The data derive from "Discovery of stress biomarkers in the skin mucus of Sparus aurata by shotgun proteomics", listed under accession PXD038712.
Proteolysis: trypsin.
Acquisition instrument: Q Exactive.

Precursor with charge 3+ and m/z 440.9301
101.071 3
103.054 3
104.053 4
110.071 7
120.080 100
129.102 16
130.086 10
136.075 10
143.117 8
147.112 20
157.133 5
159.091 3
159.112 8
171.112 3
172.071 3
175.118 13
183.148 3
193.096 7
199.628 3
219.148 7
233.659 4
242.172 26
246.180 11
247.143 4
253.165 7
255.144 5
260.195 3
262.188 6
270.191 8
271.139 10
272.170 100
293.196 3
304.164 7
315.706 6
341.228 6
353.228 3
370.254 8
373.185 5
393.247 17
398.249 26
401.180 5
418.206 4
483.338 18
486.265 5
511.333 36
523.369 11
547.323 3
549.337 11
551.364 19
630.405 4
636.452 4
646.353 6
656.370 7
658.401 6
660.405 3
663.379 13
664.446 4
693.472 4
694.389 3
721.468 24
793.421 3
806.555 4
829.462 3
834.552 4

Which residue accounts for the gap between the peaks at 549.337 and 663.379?
They sit 114.042 apart, and that matches asparagine (N) (residue mass 114.043).

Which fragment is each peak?
y1 = 147.112, y2 = 246.180, y3 = 393.247, y5 = 549.337, y6 = 663.379, b2 = 270.191, b3 = 398.249, b3++ = 199.628, b4 = 511.333, b5 = 658.401, b7 = 829.462, y1-H2O = 129.102, y1-NH3 = 130.086, y6-NH3 = 646.353, y7-NH3 = 793.421, b2-NH3 = 253.165, a3 = 370.254, a4 = 483.338, a5 = 630.405, internal-NG = 172.071, internal-VF-CO = 219.148, internal-VF = 247.143, internal-NGV = 271.139, internal-GVF = 304.164, internal-FNGV = 418.206, imm. Q = 101.071, imm. F = 120.080

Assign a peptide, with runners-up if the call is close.
LRQIFNGVFVK
Conf.: confident
Probable co-eluting peptide: AIRPILGIVDPR (3+, m/z 440.61): y1 = 175.118, y2 = 272.170, b3 = 341.228, y4 = 486.265, b5 = 551.364, y6 = 656.370, b6 = 664.446, b7 = 721.468, b8 = 834.552